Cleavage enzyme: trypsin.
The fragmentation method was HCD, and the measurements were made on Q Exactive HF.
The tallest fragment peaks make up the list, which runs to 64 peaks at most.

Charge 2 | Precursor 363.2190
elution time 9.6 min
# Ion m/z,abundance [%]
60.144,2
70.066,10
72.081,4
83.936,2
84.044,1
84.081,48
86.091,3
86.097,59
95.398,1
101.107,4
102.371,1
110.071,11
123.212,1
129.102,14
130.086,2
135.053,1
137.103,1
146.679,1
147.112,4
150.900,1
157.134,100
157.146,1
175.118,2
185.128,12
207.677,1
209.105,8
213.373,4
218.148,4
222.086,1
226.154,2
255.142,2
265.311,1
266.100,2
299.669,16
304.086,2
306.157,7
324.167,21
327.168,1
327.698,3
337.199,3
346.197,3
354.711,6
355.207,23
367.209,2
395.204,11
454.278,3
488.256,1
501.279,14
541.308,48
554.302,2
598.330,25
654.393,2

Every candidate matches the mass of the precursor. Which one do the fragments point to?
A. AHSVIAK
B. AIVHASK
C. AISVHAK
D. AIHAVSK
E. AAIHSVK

Choice C (AISVHAK).

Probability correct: 99%
Identified fragments:
V immonium 72.08
K-NH3 immonium 84.08
L/I immonium 86.10
K immonium 101.11
H immonium 110.07
y1-H2O 129.10
y1-NH3 130.09
y1 147.11
a2 157.13
b2 185.13
int HA 209.11
y2 218.15
int SVH-H2O 306.16
int SVH 324.17
y6++ 327.70
y3-H2O 337.20
y3 355.21
int SVHA 395.20
y4 454.28
y5 541.31
y6 654.39